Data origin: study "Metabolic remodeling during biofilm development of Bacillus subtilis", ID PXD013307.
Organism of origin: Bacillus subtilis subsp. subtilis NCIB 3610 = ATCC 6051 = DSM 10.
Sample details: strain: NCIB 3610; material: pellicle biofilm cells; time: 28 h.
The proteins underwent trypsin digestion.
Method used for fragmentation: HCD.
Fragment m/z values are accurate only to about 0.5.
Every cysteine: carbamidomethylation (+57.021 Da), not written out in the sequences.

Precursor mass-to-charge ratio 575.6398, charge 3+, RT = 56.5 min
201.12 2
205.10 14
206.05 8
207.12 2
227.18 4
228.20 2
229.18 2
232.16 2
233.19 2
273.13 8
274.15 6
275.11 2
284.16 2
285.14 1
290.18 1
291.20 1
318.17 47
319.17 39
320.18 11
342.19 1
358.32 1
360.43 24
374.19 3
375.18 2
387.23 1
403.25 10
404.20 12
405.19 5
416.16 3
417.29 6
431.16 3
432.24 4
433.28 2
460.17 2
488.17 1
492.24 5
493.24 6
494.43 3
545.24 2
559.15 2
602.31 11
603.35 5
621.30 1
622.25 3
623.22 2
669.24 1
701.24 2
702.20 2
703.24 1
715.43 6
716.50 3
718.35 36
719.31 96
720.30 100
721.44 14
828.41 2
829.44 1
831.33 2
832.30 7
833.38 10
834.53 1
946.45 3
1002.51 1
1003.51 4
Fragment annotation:
416.16 → y_3
273.13 → y_4++
602.31 → y_5
715.43 → y_6
828.41 → y_7
318.17 → b_3-H2O
603.35 → y_5 isotope
716.50 → y_6 isotope
829.44 → y_7 isotope
Assignment: FSTYAVPMIIGEIQR
ID confidence: 60%
Close rivals: something unlisted - 40%
Neutral mass: 1723.898 Da